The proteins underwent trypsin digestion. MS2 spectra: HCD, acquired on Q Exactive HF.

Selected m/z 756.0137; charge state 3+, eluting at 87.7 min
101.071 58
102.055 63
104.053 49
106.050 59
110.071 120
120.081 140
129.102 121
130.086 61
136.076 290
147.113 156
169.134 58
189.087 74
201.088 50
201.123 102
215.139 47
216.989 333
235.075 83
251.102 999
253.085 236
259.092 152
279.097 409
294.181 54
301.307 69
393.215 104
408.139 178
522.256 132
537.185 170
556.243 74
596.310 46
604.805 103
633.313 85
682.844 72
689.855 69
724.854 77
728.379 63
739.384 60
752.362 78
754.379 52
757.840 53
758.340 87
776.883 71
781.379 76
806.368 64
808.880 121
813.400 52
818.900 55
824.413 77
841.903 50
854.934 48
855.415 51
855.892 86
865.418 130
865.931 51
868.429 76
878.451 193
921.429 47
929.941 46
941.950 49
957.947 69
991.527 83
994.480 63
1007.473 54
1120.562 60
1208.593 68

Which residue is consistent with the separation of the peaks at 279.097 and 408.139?
The distance between the peaks is 129.042, which fits the residue mass of glutamate (E), 129.043.

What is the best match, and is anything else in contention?
DYEEIGPSICRHNPVFGVM[Oxidation]S (99%)

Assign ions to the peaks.
imm(E) = 102.055; imm(M) = 104.053; y1 = 106.050; imm(H) = 110.071; imm(F) = 120.081; imm(Y) = 136.076; y2-CH4SO = 189.087; SI internal = 201.123; y2-H2O = 235.075; a2 = 251.102; y2 = 253.085; EE internal = 259.092; b2 = 279.097; b3 = 408.139; b4 = 537.185; y5 = 556.243; y7 = 752.362; b13^2 = 757.840; b13^2 isotope = 758.340; y15-CH4SO^2 = 776.883; b14^2 = 806.368; y15^2 = 808.880; b15^2 = 855.892; y16^2 = 865.418; y17-NH3^2 = 921.429; y17^2 = 929.941; b17^2 = 957.947; y18^2 = 994.480; b18^2 = 1007.473

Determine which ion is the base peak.
m/z 251.102 = a2; the first 2 residues (DY), charge 1+, minus CO.

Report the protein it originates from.
Actin-related protein 3 (Actr3, Q99JY9), residues 399 to 418.

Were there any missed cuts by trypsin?
The number of missed sites is 1: after R11.

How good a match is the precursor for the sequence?
Calculation gives m/z 756.0138, hence an error of -0.1 ppm.